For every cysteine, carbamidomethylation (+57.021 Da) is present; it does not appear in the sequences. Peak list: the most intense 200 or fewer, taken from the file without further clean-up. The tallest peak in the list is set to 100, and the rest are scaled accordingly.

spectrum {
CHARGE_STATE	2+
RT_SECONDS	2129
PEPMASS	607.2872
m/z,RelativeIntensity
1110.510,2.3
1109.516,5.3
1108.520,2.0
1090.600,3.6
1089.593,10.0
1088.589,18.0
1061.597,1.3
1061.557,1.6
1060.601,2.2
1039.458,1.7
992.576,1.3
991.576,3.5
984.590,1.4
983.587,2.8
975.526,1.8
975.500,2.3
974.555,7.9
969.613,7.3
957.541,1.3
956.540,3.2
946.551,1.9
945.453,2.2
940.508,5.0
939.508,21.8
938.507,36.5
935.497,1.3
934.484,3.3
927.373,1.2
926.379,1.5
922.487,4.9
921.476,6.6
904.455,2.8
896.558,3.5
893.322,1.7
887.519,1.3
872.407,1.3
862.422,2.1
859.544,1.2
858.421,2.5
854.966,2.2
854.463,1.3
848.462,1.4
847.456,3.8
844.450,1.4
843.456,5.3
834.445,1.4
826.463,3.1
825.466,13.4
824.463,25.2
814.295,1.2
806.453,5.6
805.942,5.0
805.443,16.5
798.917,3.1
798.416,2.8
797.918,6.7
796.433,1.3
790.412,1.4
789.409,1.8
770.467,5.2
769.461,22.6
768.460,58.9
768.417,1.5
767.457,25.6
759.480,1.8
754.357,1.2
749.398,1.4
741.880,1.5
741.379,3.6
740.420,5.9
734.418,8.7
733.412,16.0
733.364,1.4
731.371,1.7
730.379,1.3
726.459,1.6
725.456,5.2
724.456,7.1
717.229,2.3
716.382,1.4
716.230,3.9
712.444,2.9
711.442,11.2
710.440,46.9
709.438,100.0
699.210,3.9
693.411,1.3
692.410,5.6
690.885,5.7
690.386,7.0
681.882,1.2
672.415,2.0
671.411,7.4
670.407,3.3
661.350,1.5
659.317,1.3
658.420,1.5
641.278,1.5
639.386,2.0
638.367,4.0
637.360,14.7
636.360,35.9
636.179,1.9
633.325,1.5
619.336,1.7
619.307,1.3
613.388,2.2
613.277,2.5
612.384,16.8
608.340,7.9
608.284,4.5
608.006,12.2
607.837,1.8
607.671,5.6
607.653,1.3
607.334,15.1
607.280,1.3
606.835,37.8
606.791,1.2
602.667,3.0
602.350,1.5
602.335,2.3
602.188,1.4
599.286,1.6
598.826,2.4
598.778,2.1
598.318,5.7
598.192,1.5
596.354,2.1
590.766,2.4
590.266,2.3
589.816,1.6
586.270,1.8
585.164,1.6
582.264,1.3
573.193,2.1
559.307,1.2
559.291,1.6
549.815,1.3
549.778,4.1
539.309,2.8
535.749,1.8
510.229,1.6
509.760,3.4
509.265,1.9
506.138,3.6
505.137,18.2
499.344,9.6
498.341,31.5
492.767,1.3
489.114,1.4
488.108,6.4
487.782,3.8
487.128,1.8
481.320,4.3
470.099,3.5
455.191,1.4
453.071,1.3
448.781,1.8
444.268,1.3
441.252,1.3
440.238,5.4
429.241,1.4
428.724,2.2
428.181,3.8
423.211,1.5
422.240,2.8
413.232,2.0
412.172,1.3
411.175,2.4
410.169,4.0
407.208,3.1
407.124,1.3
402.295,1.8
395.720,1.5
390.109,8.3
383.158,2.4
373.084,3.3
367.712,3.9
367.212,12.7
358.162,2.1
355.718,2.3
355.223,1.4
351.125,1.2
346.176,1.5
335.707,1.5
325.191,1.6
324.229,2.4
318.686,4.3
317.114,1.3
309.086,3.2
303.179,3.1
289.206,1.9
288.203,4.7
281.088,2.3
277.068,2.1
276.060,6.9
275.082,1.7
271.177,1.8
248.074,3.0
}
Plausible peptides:
1. DCNDPNPLIR: 99%
Formula: C49H80N16O18S
Cleavages seen: 8 of 9
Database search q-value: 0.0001
Residues whose order the peaks leave open: P7-L8
Fragment matches:
- a2, 248.074
- y2-NH3, 271.177
- CN internal, 275.082
- y2, 288.203
- y2 iso1, 289.206
- PLI internal, 324.229
- NPL internal, 325.191
- y6++, 355.223
- b3-NH3, 373.084
- b3, 390.109
- PNPL internal, 422.240
- y4-NH3, 481.320
- b4-H2O, 487.128
- b4-NH3, 488.108
- b4-NH3 iso1, 489.114
- y4, 498.341
- y4 iso1, 499.344
- b4, 505.137
- b4 iso1, 506.138
- y9++, 549.778
- b5-NH3, 585.164
- parent-NH3++, 598.778
- b5, 602.188
- y5, 612.384
- y5 iso1, 613.388
- y6-NH3, 692.410
- y6-NH3 iso1, 693.411
- b6-NH3, 699.210
- y6, 709.438
- y6 iso1, 710.440
- y6 iso2, 711.442
- y6 iso3, 712.444
- b6, 716.230
- b6 iso1, 717.229
- y7, 824.463
- y7 iso1, 825.466
- y7 iso2, 826.463
- y8-NH3, 921.476
- y8-NH3 iso1, 922.487
- b8, 926.379
- y8, 938.507
- y8 iso1, 939.508
- y8 iso2, 940.508
- b9, 1039.458

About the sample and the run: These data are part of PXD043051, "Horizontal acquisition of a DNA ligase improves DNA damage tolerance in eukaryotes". Organism(s): Adineta vaga. Sample details: material: whole animal soluble protein extract. Enzyme: trypsin. Instrument | timsTOF Pro.